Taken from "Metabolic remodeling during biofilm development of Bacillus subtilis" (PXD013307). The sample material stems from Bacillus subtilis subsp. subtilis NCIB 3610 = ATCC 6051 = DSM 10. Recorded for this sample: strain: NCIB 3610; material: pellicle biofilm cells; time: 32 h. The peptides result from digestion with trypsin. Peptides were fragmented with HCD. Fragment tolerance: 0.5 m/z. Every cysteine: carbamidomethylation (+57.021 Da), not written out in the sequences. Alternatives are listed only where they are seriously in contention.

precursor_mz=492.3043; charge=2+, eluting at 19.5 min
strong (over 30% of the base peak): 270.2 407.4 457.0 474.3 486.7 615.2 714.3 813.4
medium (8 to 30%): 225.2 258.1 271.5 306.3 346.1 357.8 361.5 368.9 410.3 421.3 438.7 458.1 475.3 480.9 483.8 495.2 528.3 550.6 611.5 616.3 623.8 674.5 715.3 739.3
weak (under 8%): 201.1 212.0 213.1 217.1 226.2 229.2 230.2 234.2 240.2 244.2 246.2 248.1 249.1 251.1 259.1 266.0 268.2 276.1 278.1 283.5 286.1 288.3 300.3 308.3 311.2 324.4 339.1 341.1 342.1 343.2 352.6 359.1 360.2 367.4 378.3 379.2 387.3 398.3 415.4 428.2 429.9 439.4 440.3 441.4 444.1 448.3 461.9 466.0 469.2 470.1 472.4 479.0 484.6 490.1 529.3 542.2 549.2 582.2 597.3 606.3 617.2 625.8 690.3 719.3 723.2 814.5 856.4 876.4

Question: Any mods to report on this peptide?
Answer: No, none.

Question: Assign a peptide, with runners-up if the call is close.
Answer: AVVVSAPGKR, 99%

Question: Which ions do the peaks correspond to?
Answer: b3 (270.2); a4 (341.1); y7++ (357.8); y3 (360.2); y8++ (407.4); y4 (457.0); y4 isotope (458.1); y5 (528.3); y5 isotope (529.3); b7-H2O (606.3); y6 (615.2); y6 isotope (616.3); y7 (714.3); y7 isotope (715.3); y8 (813.4); y8 isotope (814.5)

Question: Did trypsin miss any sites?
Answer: 1 found, after K9.

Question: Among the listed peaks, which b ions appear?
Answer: b3.